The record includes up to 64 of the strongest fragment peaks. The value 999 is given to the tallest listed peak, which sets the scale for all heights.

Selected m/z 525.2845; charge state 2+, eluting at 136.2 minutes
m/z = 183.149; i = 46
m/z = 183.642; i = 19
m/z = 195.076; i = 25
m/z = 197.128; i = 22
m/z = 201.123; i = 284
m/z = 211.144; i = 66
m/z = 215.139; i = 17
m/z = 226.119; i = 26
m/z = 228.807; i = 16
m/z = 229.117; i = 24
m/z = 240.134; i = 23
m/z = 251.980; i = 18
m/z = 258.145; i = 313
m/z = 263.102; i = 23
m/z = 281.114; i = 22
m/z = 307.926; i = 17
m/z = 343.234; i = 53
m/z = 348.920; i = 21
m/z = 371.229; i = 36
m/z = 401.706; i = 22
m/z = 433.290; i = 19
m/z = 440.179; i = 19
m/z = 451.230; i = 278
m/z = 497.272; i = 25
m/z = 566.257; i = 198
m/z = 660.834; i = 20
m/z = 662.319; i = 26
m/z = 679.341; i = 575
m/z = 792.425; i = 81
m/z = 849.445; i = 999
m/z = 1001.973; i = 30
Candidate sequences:
- SLGILDFER (high, 99%)
Calculated mass: 1048.5553 Da
Intensity explained: 87%
Protein match: Serine--tRNA ligase (serS, Q8KES6)
Measured neutral mass: 1048.554 Da
Order taken from the database: S1-L2, F7-R9
Assignments:
m/z = 183.149; i = 46; ion = ?
m/z = 183.642; i = 19; ion = ?
m/z = 195.076; i = 25; ion = ?
m/z = 197.128; i = 22; ion = ?
m/z = 201.123; i = 284; ion = b2+
m/z = 211.144; i = 66; ion = ?
m/z = 215.139; i = 17; ion = ?
m/z = 226.119; i = 26; ion = ?
m/z = 228.807; i = 16; ion = ?
m/z = 229.117; i = 24; ion = internal LD
m/z = 240.134; i = 23; ion = b3-H2O+
m/z = 251.980; i = 18; ion = ?
m/z = 258.145; i = 313; ion = b3+
m/z = 263.102; i = 23; ion = internal DF
m/z = 281.114; i = 22; ion = ?
m/z = 307.926; i = 17; ion = ?
m/z = 343.234; i = 53; ion = a4+
m/z = 348.920; i = 21; ion = ?
m/z = 371.229; i = 36; ion = b4+
m/z = 401.706; i = 22; ion = ?
m/z = 433.290; i = 19; ion = ?
m/z = 440.179; i = 19; ion = ?
m/z = 451.230; i = 278; ion = y3+
m/z = 497.272; i = 25; ion = ?
m/z = 566.257; i = 198; ion = y4+
m/z = 660.834; i = 20; ion = ?
m/z = 662.319; i = 26; ion = y5-NH3+
m/z = 679.341; i = 575; ion = y5+
m/z = 792.425; i = 81; ion = y6+
m/z = 849.445; i = 999; ion = y7+
m/z = 1001.973; i = 30; ion = ?

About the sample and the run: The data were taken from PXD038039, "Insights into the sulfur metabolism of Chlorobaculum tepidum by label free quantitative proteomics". Sample organism: Chlorobaculum tepidum TLS. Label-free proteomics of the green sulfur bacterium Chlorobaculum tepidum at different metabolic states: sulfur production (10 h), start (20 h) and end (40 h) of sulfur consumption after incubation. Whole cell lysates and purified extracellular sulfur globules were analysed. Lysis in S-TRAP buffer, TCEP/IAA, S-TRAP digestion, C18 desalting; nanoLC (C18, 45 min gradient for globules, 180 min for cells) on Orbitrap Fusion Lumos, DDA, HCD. The proteins were cleaved with trypsin. Fragmentation mode: HCD.